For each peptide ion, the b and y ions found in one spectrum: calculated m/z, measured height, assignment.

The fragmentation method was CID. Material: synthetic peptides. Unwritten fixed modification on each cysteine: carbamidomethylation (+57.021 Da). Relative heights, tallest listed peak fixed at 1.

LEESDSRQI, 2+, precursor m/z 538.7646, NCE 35
{963.438, 0.05} [y(8)]
{945.427, 0.04} [b(8)]
{834.395, 1.00} [y(7)]
{817.369, 0.22} [b(7)]
{705.353, 0.38} [y(6)]
{661.268, 0.05} [b(6)]
{618.321, 0.15} [y(5)]
{574.235, 0.16} [b(5)]
{503.294, 0.31} [y(4)]
{482.223, 0.09} [y(8)++]
{473.217, 0.42} [b(8)++]
{459.209, 0.11} [b(4)]
{417.701, 0.17} [y(7)++]
{416.262, 0.13} [y(3)]
{409.188, 0.06} [b(7)++]
{372.177, 0.18} [b(3)]
{260.160, 0.06} [y(2)]
{243.134, 0.51} [b(2)]

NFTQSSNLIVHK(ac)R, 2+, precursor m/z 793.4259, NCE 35
{1411.733, 0.16} [b(12)]
{1324.733, 0.13} [y(11)]
{1241.627, 0.17} [b(11)]
{1223.686, 0.21} [y(10)]
{1104.568, 0.08} [b(10)]
{1095.627, 0.58} [y(9)]
{1008.595, 0.35} [y(8)]
{1005.500, 0.08} [b(9)]
{921.563, 0.32} [y(7)]
{892.416, 0.19} [b(8)]
{807.520, 0.09} [y(6)]
{779.332, 0.05} [b(7)]
{706.370, 0.19} [b(12)++]
{694.436, 0.52} [y(5)]
{665.289, 0.32} [b(6)]
{662.870, 0.43} [y(11)++]
{621.317, 0.13} [b(11)++]
{612.346, 0.06} [y(10)++]
{581.352, 1.00} [y(4)]
{578.257, 0.10} [b(5)]
{548.317, 0.05} [y(9)++]
{504.801, 0.02} [y(8)++]
{491.225, 0.05} [b(4)]
{482.283, 0.83} [y(3)]
{461.285, 0.02} [y(7)++]
{404.264, 0.05} [y(6)++]
{363.166, 0.09} [b(3)]
{345.224, 0.31} [y(2)]
{262.119, 0.05} [b(2)]

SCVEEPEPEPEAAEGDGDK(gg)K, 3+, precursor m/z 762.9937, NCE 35
{1230.560, 0.02} [y(11)]
{1070.934, 0.02} [b(19)++]
{1057.414, 0.06} [b(9)]
{1020.456, 0.65} [y(18)++]
{1004.464, 0.01} [y(9)]
{970.921, 0.57} [y(17)++]
{933.427, 0.03} [y(8)]
{906.400, 0.30} [y(16)++]
{862.390, 0.03} [y(7)]
{841.879, 1.00} [y(15)++]
{831.319, 0.06} [b(7)]
{793.352, 0.01} [y(14)++]
{733.348, 0.11} [y(6)]
{728.831, 0.17} [y(13)++]
{702.276, 0.08} [b(6)]
{680.305, 0.03} [y(12)++]
{676.326, 0.02} [y(5)]
{615.784, 0.12} [y(11)++]
{605.224, 0.29} [b(5)]
{561.299, 0.05} [y(4)]
{502.736, 0.02} [y(9)++]
{476.181, 0.08} [b(4)]
{467.217, 0.01} [y(8)++]
{431.699, 0.01} [y(7)++]
{389.251, 0.10} [y(2)]
{367.177, 0.01} [y(6)++]
{347.138, 0.09} [b(3)]
{248.070, 0.06} [b(2)]

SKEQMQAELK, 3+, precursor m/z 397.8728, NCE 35
{732.334, 0.02} [b(6)]
{719.376, 0.04} [y(6)]
{604.276, 0.11} [b(5)]
{588.335, 0.51} [y(5)]
{552.790, 0.06} [y(9)++]
{523.253, 0.05} [b(9)++]
{488.742, 0.15} [y(8)++]
{473.235, 0.23} [b(4)]
{466.711, 0.10} [b(8)++]
{460.277, 1.00} [y(4)]
{424.221, 0.02} [y(7)++]
{389.239, 0.16} [y(3)]
{366.671, 0.36} [b(6)++]
{360.191, 0.26} [y(6)++]
{345.177, 0.04} [b(3)]
{302.642, 0.18} [b(5)++]
{294.671, 0.11} [y(5)++]
{260.197, 0.24} [y(2)]
{237.121, 0.04} [b(4)++]
{230.642, 0.03} [y(4)++]
{216.134, 0.14} [b(2)]
{173.092, 0.03} [b(3)++]
{147.113, 0.04} [y(1)]
{130.602, 0.02} [y(2)++]

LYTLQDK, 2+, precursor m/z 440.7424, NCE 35
{767.393, 0.07} [y(6)]
{734.372, 0.02} [b(6)]
{619.345, 0.01} [b(5)]
{604.330, 1.00} [y(5)]
{503.282, 0.08} [y(4)]
{491.286, 0.01} [b(4)]
{390.198, 0.03} [y(3)]
{384.200, 0.03} [y(6)++]
{378.202, 0.06} [b(3)]
{277.155, 0.28} [b(2)]
{262.140, 0.02} [y(2)]
{147.113, 0.01} [y(1)]

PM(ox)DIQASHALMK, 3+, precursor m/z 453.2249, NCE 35
{967.430, 0.04} [b(9)]
{896.393, 0.04} [b(8)]
{759.334, 0.12} [b(7)]
{757.403, 0.29} [y(7)]
{686.365, 0.27} [y(6)]
{672.302, 0.12} [b(6)]
{630.807, 0.44} [y(11)++]
{606.281, 0.46} [b(11)++]
{601.265, 0.23} [b(5)]
{599.333, 0.46} [y(5)]
{557.290, 0.35} [y(10)++]
{540.761, 0.96} [b(10)++]
{499.776, 0.25} [y(9)++]
{484.219, 0.69} [b(9)++]
{473.206, 0.21} [b(4)]
{462.274, 0.50} [y(4)]
{443.234, 1.00} [y(8)++]
{391.237, 0.19} [y(3)]
{379.205, 0.21} [y(7)++]
{360.122, 0.17} [b(3)]
{343.686, 0.25} [y(6)++]
{300.170, 0.15} [y(5)++]
{278.153, 0.08} [y(2)]
{245.095, 0.12} [b(2)]
{147.113, 0.17} [y(1)]

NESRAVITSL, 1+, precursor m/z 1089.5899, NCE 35
{975.547, 0.02} [y(9)]
{958.495, 0.12} [b(9)]
{871.463, 0.03} [b(8)]
{846.504, 1.00} [y(8)]
{770.416, 0.03} [b(7)]
{759.472, 0.02} [y(7)]
{657.331, 0.04} [b(6)]
{558.263, 0.02} [b(5)]
{487.226, 0.07} [b(4)]

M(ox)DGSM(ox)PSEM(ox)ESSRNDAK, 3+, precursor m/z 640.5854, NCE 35
{886.857, 0.15} [y(16)++]
{851.803, 0.30} [b(15)++]
{829.343, 0.44} [y(15)++]
{800.833, 0.15} [y(14)++]
{757.317, 0.20} [y(13)++]
{683.799, 1.00} [y(12)++]
{603.321, 0.02} [y(5)]
{591.756, 0.08} [y(10)++]
{554.159, 0.06} [b(5)]
{527.235, 0.03} [y(9)++]
{453.717, 0.03} [y(8)++]
{407.123, 0.02} [b(4)]
{389.196, 0.02} [y(7)++]
{320.091, 0.01} [b(3)]
{263.070, 0.04} [b(2)]
{218.150, 0.07} [y(2)]

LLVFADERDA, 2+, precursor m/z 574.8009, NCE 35
{1035.510, 0.02} [y(9)]
{944.520, 0.08} [b(8)]
{922.427, 0.71} [y(8)]
{823.358, 1.00} [y(7)]
{788.419, 0.02} [b(7)]
{676.290, 0.42} [y(6)]
{659.376, 0.05} [b(6)]
{605.253, 0.31} [y(5)]
{544.349, 0.18} [b(5)]
{530.277, 0.29} [b(9)++]
{518.259, 0.08} [y(9)++]
{490.226, 0.12} [y(4)]
{473.312, 0.13} [b(4)]
{472.764, 0.03} [b(8)++]
{461.717, 0.35} [y(8)++]
{412.183, 0.01} [y(7)++]
{361.183, 0.05} [y(3)]
{326.244, 0.22} [b(3)]
{227.175, 0.38} [b(2)]
{205.082, 0.02} [y(2)]

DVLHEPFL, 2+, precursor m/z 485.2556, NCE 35
{838.409, 1.00} [b(7)]
{755.409, 0.34} [y(6)]
{691.341, 0.10} [b(6)]
{642.325, 0.06} [y(5)]
{594.288, 0.10} [b(5)]
{505.266, 0.03} [y(4)]
{465.246, 0.05} [b(4)]
{419.708, 0.30} [b(7)++]
{376.223, 0.07} [y(3)]
{328.187, 0.01} [b(3)]
{279.170, 0.07} [y(2)]
{215.103, 0.12} [b(2)]

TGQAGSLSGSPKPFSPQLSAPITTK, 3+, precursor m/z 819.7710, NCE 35
{1402.696, 0.13} [b(15)]
{1386.763, 0.07} [y(13)]
{1315.664, 0.03} [b(14)]
{1178.629, 0.01} [y(24)++]
{1150.118, 0.01} [y(23)++]
{1142.642, 0.06} [y(11)]
{1105.576, 0.01} [b(23)++]
{1086.089, 0.57} [y(22)++]
{1071.543, 0.05} [b(12)]
{1055.609, 0.19} [y(10)]
{1055.052, 0.02} [b(22)++]
{1050.570, 0.74} [y(21)++]
{1022.060, 0.27} [y(20)++]
{978.544, 0.40} [y(19)++]
{958.557, 0.03} [y(9)]
{949.984, 0.03} [b(20)++]
{922.002, 1.00} [y(18)++]
{914.465, 0.08} [b(19)++]
{878.486, 0.66} [y(17)++]
{870.949, 0.08} [b(18)++]
{849.975, 0.09} [y(16)++]
{846.395, 0.05} [b(10)]
{830.498, 0.15} [y(8)]
{806.459, 0.28} [y(15)++]
{759.363, 0.04} [b(9)]
{757.932, 0.03} [y(14)++]
{750.378, 0.02} [b(16)++]
{717.414, 0.24} [y(7)]
{702.342, 0.09} [b(8)]
{701.852, 0.03} [b(15)++]
{693.885, 0.16} [y(13)++]
{658.336, 0.02} [b(14)++]
{630.382, 0.09} [y(6)]
{615.310, 0.06} [b(7)]
{571.824, 0.04} [y(11)++]
{559.345, 0.12} [y(5)]
{536.275, 0.01} [b(12)++]
{528.308, 0.26} [y(10)++]
{502.226, 0.02} [b(6)]
{415.194, 0.02} [b(5)]
{358.172, 0.05} [b(4)]
{349.208, 0.02} [y(3)]
{287.135, 0.03} [b(3)]